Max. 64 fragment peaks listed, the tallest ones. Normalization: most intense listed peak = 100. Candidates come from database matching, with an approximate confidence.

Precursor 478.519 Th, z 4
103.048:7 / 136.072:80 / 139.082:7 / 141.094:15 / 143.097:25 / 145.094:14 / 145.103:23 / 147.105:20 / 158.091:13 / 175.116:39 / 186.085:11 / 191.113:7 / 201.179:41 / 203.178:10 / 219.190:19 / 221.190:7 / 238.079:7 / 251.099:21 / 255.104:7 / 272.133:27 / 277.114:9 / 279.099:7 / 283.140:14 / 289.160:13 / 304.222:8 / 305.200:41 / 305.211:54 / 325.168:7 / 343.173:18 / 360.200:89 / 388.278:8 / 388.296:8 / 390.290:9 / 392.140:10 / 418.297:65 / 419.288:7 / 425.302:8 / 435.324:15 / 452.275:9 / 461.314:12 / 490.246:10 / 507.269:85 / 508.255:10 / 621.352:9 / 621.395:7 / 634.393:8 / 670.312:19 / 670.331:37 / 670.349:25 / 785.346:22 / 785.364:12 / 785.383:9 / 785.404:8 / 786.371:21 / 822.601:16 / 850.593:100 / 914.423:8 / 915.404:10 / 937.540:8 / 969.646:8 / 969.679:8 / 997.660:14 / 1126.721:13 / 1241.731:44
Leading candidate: (itraq8)-LK(itraq8)FEDYFANR
Assignment confidence: near certain, 99%
Next best: nothing close
Explained intensity: 51% | Bonds covered: 9 of 9 | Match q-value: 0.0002 | Order not fixed by the main ion series: none
Peak labels: y1 at 175.12, y2 at 289.16, y3 at 360.20, y4 at 507.27, y5 at 670.33, y6 at 785.36, b1 at 418.30, b2 at 850.59, b3 at 997.66, b4 at 1126.72, b5 at 1241.73, y1-NH3 at 158.09, y2-NH3 at 272.13, y3-NH3 at 343.17, y4-NH3 at 490.25, a2 at 822.60, a3 at 969.68, internal-AN at 186.09, internal-DY at 279.10, cleaved tag at 305.21

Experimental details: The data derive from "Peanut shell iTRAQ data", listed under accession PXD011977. Biological source: Arachis hypogaea. The sample: run type: fraction series; material: shell; extract: high-pH reversed-phase peptide fraction; itraq channels: mixed treatment conditions. Digestion enzyme: trypsin. The mass spectrometer was TripleTOF 5600.